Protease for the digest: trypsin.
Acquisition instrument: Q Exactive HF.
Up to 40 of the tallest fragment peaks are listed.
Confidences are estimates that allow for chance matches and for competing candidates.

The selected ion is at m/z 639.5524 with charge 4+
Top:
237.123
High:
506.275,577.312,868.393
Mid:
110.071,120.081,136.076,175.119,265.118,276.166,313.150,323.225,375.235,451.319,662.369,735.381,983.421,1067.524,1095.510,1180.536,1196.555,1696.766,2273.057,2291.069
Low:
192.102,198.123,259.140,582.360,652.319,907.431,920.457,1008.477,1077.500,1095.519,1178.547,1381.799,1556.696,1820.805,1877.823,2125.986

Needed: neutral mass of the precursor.
2554.180 Da, from (m/z − 1.00728) × 4.

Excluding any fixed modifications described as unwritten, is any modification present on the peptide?
Yep: a TMTpro tag on the N-terminus and carbamidomethylation on C5.

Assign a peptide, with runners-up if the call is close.
[TMTpro]-TYFSC[Carbamidomethyl]TSAHTSTGDGTAMVTR (near certain, 99%)

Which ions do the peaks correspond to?
506.275 [y(4)], 577.312 [y(5)], 375.235 [y(3)], 136.076 [immonium Y], 175.119 [y(1)], 1095.510 [y(11)], 120.081 [immonium F], 1196.555 [y(12)], 735.381 [y(7)], 110.071 [immonium H], 276.166 [y(2)], 907.431 [y(9)], 259.140 [y(2)-NH3], 1008.477 [y(10)], 1877.823 [b(15)], 1077.500 [y(11)-H2O], 1820.805 [b(14)], 1178.547 [y(12)-H2O]

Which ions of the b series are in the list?
b14 and b15.

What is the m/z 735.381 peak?
At m/z 735.381: y(7), corresponding to the last 7 residues (GTAMVTR), charge 1+.

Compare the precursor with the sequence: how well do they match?
Error in ppm: +2.0 (calculated m/z 639.5511).

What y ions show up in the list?
y1, y2, y3, y4, y5, y7, y9, y10, y11 and y12.